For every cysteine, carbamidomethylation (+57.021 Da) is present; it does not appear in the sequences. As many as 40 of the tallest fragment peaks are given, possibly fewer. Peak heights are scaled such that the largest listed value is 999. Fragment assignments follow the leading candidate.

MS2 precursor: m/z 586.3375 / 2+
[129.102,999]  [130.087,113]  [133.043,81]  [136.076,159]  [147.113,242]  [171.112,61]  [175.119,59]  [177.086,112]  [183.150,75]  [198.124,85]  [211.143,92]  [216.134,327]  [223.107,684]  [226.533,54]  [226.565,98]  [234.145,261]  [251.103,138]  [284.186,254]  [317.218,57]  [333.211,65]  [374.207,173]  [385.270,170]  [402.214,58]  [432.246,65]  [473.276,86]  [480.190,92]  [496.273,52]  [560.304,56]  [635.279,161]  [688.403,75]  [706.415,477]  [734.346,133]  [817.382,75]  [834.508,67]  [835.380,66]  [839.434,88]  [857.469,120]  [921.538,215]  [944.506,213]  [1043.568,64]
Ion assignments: 147.113: y1 +K, 317.218: y3 +GI, 432.246: y4 +N(+0.98), 857.469: y8, 944.506: y9 +S, 1043.568: y10 +V, 129.102: y1-H2O, 130.087: y1-NH3, 211.143: b2-NH3, 496.273: b5-NH3
Candidate sequences:
- KVSPTNLN(+0.98)GIK (prob. 0.95)
PTMs: deamidation on N8
Calculated monoisotopic mass: 1170.6608 Da
Error: -0.3 ppm
Share of listed intensity explained: 31%
Bonds covered: 6 of 10
From protein: DUF3798 domain-containing protein (Ferpe_1690, H9UE05)
Protein positions: 319-329
Observed mass: 1170.660 Da

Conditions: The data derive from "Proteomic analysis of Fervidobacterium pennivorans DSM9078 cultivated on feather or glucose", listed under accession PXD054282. Biological source: Fervidobacterium pennivorans DSM 9078. Conditions of this sample: strain: DSM 9078; genome: CP003260. Proteins were subjected to digestion with trypsin. What were the spectra measured on? Orbitrap Exploris 480.